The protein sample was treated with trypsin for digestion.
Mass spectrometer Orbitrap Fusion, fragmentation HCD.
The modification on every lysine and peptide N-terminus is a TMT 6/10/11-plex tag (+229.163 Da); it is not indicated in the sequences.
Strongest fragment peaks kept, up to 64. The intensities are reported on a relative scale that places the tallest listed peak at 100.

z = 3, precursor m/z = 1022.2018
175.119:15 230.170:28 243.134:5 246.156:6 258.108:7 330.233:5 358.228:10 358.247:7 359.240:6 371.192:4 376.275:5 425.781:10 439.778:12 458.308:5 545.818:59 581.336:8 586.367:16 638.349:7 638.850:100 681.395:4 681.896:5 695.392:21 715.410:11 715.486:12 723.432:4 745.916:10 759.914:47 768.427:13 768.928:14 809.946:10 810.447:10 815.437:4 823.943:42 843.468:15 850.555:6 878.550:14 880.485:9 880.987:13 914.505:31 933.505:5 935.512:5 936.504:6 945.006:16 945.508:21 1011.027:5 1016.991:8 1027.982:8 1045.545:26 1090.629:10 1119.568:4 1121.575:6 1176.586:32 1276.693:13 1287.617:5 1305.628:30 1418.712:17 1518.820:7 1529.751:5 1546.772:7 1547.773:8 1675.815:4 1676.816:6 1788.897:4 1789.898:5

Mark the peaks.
{"y1+": 175.119, "y2+": 246.156, "y3+": 359.240, "y4+": 458.308, "y5+": 586.367, "y6+": 715.410, "y7+": 843.468, "y8+": 914.505, "y9+": 1045.545, "y10+": 1176.586, "y11+": 1305.628, "y12+": 1418.712, "y13+": 1546.772, "y14+": 1675.815, "y15+": 1788.897, "b1+": 358.228, "b2+": 715.486, "b2++": 358.247, "b3+": 878.550, "b3++": 439.778, "b5+": 1090.629, "b5++": 545.818, "b6++": 581.336, "b7+": 1276.693, "b7++": 638.850, "b8++": 695.392, "b9+": 1518.820, "b9++": 759.914, "b10++": 823.943, "b11++": 880.485, "b12++": 945.006, "y11-H2O+": 1287.617, "y13-NH3+": 1529.751, "b10-NH3++": 815.437, "a1+": 330.233, "a3+": 850.555, "internal LE": 243.134, "internal EQ": 258.108, "internal LEQ": 371.192, "tag ion": 230.170, "b11++ iso1": 880.987, "b12++ iso1": 945.508, "y13+ iso1": 1547.773, "y14+ iso1": 1676.816, "y15+ iso1": 1789.898}

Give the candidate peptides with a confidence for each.
QKYPDADLEQLEMMAQEQVLAR - 99%

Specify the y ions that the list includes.
y1, y2, y3, y4, y5, y6, y7, y8, y9, y10, y11, y12, y13, y14 and y15.

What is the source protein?
Sodium/calcium exchanger Calx (Calx, Q9VDG5), residues 368 to 389.

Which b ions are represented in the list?
b1, b2, b3, b5, b6, b7, b8, b9, b10, b11 and b12.

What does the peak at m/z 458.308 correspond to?
m/z 458.308 is y4+: the last 4 residues (VLAR), charge 1+.